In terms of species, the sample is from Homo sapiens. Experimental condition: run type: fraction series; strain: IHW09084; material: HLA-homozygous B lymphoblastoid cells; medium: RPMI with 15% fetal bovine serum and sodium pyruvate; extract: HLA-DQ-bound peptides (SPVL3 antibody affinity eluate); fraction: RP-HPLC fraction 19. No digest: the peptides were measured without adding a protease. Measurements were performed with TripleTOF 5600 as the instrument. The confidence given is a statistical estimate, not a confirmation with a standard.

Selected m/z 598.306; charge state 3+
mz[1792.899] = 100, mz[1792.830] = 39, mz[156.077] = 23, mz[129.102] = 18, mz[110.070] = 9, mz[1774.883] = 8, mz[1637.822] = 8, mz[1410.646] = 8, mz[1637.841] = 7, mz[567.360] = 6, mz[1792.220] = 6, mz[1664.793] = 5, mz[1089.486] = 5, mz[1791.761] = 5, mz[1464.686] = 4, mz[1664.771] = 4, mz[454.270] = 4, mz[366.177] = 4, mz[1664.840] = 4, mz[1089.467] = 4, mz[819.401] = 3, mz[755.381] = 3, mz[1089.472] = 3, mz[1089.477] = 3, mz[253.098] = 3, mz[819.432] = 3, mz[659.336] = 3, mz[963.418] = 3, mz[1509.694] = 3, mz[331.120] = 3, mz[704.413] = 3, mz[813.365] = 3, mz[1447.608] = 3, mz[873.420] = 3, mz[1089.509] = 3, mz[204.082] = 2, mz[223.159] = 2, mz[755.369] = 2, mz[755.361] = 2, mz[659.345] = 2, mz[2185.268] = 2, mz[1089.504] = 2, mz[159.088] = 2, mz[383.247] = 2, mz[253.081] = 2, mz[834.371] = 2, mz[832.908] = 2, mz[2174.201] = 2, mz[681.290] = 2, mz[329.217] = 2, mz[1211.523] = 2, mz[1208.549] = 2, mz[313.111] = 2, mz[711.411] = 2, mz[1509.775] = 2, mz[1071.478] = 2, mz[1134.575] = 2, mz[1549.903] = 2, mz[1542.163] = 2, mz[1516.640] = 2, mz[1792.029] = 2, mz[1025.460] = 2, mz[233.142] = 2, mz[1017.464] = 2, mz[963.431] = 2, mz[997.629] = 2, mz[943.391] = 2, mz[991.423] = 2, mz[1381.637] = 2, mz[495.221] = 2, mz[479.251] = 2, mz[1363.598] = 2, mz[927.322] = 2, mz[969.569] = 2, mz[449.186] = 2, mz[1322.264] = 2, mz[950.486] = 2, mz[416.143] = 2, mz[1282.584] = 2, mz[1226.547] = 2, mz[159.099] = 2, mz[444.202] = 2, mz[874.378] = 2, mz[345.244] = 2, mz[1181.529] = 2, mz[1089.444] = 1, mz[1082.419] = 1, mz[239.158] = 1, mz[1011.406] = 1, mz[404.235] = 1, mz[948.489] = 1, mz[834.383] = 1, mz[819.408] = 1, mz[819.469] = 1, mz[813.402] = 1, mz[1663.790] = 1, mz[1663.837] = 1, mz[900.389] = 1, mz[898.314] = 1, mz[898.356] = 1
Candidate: KSLTNDWEDHLAVKH [99%]
PTMs: none
Elemental formula: C79H121N23O25
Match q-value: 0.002
Precursor neutral mass: 1791.896 Da
Residues whose order the peaks leave open: S2-L3, T4-D6
Peaks accounted for:
  1792.899 parent
  156.077 y1
  110.070 imm(H)
  1637.822 b14
  1410.646 b12
  567.360 y5
  1664.793 y14
  1089.486 b9
  1464.686 y12
  454.270 y4
  366.177 internal-DHL
  819.432 y7
  659.336 b6
  704.413 y6
  755.369 b13^2
  383.247 y3
  832.908 y14^2
  329.217 b3
  1208.549 b10-H2O
  1071.478 b9-H2O
  1134.575 y9
  495.221 internal-EDHL
  1226.547 b10
  948.489 y8
  819.408 b14^2